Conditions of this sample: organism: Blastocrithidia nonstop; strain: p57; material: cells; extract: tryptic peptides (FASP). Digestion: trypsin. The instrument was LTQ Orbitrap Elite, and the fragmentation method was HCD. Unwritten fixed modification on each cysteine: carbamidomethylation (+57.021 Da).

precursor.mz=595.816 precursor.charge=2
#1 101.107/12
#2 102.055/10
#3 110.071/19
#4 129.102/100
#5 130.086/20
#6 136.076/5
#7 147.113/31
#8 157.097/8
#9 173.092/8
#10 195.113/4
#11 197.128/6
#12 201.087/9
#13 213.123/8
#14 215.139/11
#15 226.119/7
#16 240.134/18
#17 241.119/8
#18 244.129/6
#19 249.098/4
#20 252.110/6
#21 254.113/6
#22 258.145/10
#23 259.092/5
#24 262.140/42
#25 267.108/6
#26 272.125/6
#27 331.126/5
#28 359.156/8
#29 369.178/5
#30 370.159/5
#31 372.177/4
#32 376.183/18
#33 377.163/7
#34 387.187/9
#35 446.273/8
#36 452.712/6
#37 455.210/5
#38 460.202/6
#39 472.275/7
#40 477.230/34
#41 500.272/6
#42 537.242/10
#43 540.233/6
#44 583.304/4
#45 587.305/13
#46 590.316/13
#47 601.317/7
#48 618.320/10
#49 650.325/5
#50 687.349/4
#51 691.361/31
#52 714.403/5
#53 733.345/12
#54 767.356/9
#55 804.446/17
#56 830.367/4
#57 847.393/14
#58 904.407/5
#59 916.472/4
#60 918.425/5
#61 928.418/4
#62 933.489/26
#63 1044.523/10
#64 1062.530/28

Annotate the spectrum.
- a1, 101.107
- immonium E, 102.055
- y1-H2O, 129.102
- y1-NH3, 130.086
- y1, 147.113
- int(IT-H2O), 197.128
- int(IT), 215.139
- b2-H2O, 240.134
- b2-NH3, 241.119
- y2-H2O, 244.129
- b2, 258.145
- int(EE), 259.092
- y2, 262.140
- int(TND), 331.126
- y3-NH3, 359.156
- b3-H2O, 369.178
- b3-NH3, 370.159
- int(EEI), 372.177
- y3, 376.183
- b3, 387.187
- y4-NH3, 460.202
- a4, 472.275
- y4, 477.230
- b4, 500.272
- b5-H2O, 583.304
- precursor-NH3++, 587.305
- y5, 590.316
- b5, 601.317
- y6, 691.361
- b6, 714.403
- y7, 804.446
- y8, 933.489
- b9, 1044.523
- y9, 1062.530

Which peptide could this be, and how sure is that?
KEEITITNDK (0.99)

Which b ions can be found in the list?
b2, b3, b4, b5, b6 and b9.

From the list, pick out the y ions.
y1, y2, y3, y4, y5, y6, y7, y8 and y9.